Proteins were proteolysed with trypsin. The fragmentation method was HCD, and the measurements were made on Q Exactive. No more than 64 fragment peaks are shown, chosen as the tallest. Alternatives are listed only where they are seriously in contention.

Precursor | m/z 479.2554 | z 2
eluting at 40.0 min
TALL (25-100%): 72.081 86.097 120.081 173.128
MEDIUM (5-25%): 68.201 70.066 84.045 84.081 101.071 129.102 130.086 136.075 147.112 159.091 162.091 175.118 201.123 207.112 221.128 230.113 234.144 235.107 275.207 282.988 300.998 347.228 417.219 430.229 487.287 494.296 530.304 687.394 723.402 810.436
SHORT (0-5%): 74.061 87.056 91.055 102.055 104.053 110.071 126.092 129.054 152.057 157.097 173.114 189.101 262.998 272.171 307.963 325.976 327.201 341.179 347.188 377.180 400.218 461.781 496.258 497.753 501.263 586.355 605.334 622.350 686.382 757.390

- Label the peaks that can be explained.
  [(147.112, "y1 +K"), (234.144, "y2 +S"), (347.228, "y3 +L"), (494.296, "y4 +F"), (622.350, "y5 +Q"), (723.402, "y6 +T"), (810.436, "y7 +S"), (235.107, "b2 +FS"), (129.102, "y1-H2O"), (130.086, "y1-NH3"), (605.334, "y5-NH3"), (207.112, "a2"), (173.128, "LS-CO internal"), (201.123, "LS internal"), (230.113, "TQ internal"), (377.180, "TQF internal"), (74.061, "T immonium"), (84.045, "Q-NH3 immonium"), (84.081, "K-NH3 immonium"), (86.097, "L/I immonium"), (101.071, "Q immonium"), (120.081, "F immonium")]

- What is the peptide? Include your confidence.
  #1 FSTQFLSK, secure

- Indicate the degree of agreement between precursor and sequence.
  Error -0.5 ppm vs. calculated m/z 479.2556.

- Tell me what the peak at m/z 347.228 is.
  The m/z 347.228 peak is y3, meaning the last 3 residues (LSK), charge 1+.

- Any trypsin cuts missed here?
  No missed sites.

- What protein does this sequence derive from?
  Protein NNF2 (NNF2, P53253), residues 881 to 888.